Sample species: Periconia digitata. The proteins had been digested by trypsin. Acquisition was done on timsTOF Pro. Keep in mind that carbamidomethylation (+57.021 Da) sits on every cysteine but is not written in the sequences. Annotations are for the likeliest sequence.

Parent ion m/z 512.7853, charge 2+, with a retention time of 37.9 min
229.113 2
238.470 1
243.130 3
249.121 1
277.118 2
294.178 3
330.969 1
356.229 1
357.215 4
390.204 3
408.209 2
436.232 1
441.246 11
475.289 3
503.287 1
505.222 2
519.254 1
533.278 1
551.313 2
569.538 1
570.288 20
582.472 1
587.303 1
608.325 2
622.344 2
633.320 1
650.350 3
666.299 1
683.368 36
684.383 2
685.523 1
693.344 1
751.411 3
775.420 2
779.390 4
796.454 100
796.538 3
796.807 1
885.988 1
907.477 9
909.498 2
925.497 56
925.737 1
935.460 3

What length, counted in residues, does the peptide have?
Peptide length = 8 residues.

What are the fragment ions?
294.178,y2+ +FK
441.246,y3+ +F
570.288,y4+ +E
683.368,y5+ +L
796.454,y6+ +L
925.497,y7+ +E
907.477,y7-H2O+
243.130,EL internal
249.121,EF-CO internal
277.118,EF internal

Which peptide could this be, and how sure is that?
VELLEFFK
Certainty: 99%
Lower-ranked matches: none

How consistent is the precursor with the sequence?
The theoretical m/z is 512.7893, which gives an error of -7.8 ppm.

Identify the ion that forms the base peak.
It is y6+ at m/z 796.454: the last 6 residues (LLEFFK), charge 1+.